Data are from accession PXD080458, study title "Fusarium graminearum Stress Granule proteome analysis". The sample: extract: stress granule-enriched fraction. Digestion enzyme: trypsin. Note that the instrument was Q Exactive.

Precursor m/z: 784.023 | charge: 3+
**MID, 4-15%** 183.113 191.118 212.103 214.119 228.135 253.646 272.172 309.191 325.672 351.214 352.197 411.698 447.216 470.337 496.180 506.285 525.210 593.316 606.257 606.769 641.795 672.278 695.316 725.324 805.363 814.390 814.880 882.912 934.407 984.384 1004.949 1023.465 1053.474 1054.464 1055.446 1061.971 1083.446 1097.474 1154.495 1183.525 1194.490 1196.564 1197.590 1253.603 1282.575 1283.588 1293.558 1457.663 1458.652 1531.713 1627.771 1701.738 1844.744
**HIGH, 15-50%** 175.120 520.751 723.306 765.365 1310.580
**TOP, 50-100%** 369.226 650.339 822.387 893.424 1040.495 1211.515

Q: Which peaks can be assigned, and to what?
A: y1 175.120; y2 272.172; y3 369.226; y4 506.285; y4++ 253.646; y5 593.316; y6 650.339; y6++ 325.672; y7 765.365; y8 822.387; y8++ 411.698; y9 893.424; y9++ 447.216; y10 1040.495; y10++ 520.751; y13 1253.603; y16 1627.771; y16++ 814.390; y17++ 882.912; y19++ 1004.949; y20++ 1061.971; b3 228.135; b7 723.306; b9 934.407; b10 1097.474; b11 1154.495; b12 1211.515; b12++ 606.257; b13 1310.580; b14 1457.663; y3-H2O 351.214; y3-NH3 352.197; y8-NH3 805.363; y10-NH3 1023.465; b12-NH3 1194.490; b13-NH3 1293.558; a7 695.316; internal-PN 212.103; internal-VN 214.119; internal-NEDH 496.180

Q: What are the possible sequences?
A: GAVNEDHPNYGGVFAGDGSHPPR
How sure: firm, 99%
Also possible: -

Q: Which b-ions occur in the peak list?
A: b3, b7, b9, b10, b11, b12, b13 and b14.

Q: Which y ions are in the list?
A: y1, y2, y3, y4, y5, y6, y7, y8, y9, y10, y13, y16, y17, y19 and y20.

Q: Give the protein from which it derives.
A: Pyruvate decarboxylase (FUG_LOCUS350162, A0A2H3FU73, Gibberella zeae), residues 255 to 277.

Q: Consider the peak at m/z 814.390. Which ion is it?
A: That peak, m/z 814.390, is y16++: the last 16 residues (PNYGGVFAGDGSHPPR), charge 2+.